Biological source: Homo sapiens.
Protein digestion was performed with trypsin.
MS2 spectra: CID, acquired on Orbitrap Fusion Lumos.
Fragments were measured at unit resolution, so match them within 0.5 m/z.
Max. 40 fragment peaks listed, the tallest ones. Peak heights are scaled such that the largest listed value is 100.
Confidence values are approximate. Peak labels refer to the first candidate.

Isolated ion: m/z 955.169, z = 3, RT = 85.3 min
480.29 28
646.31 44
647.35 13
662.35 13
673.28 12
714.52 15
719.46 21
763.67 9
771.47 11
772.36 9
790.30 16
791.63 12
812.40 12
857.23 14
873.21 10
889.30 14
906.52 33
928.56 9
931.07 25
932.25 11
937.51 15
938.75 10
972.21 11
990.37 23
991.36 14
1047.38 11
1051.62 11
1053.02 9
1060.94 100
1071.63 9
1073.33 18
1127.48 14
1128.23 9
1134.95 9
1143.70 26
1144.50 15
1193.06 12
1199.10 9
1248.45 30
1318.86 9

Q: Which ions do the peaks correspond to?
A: y6 (662.35), y7 +G (719.46), y8 +A (790.30), y10 +SI (990.37), y11 +H (1127.48), y17²⁺ (906.52), y20²⁺ +PPL (1060.94), y22²⁺ +PS(ph) (1193.06), b2 +(tmt)-HL (480.29), b12²⁺ (812.40), b14²⁺ +LH (937.51), b17²⁺ +SIA (1073.33), b21²⁺ (1248.45), b4-H3PO4 (646.31), b14-H2O²⁺ (928.56), b7 or y20-H2O²⁺ (1051.62), b21-H3PO4²⁺ or b20²⁺ (1199.10), b4-H3PO4 isotope (647.35), y10 isotope (991.36)

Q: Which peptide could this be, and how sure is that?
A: (tmt)-HLPS(ph)PPLTQEVDLHSIAGPPVPPR (very likely, 95%)

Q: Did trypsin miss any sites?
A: None.

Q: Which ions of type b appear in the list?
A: b2, b12, b14, b17 and b21.